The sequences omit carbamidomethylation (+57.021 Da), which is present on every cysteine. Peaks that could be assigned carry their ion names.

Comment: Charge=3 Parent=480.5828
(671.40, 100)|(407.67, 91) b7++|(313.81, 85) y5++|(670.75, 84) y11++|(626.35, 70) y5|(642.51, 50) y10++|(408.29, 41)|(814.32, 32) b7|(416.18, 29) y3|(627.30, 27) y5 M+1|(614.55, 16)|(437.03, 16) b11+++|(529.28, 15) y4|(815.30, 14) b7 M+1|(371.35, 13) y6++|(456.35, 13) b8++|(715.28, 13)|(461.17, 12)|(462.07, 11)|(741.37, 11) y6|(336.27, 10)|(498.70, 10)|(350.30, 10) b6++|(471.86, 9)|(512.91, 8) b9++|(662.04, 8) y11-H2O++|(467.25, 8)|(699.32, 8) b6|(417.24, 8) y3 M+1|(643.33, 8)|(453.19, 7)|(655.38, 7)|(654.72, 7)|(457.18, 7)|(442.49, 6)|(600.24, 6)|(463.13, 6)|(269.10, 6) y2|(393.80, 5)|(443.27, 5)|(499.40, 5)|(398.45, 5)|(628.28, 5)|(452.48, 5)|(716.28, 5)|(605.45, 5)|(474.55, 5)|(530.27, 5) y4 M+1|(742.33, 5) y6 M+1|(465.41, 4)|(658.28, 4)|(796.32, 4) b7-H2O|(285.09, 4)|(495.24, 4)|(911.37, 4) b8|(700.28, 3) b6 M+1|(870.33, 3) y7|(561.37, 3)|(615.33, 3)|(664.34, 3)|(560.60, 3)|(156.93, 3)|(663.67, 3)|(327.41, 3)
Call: VGYHLEDPLFHL (99%)
Formula: C69H98N16O18
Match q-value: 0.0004
Order not fixed by the main ion series: Y3-L5

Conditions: Conditions of this sample: run type: standard; material: synthetic tryptic peptide pool. Note that the data were acquired on Orbitrap Fusion ETD with CID fragmentation. Fragments were measured at unit resolution, so match them within 0.5 m/z. Material: synthetic peptides.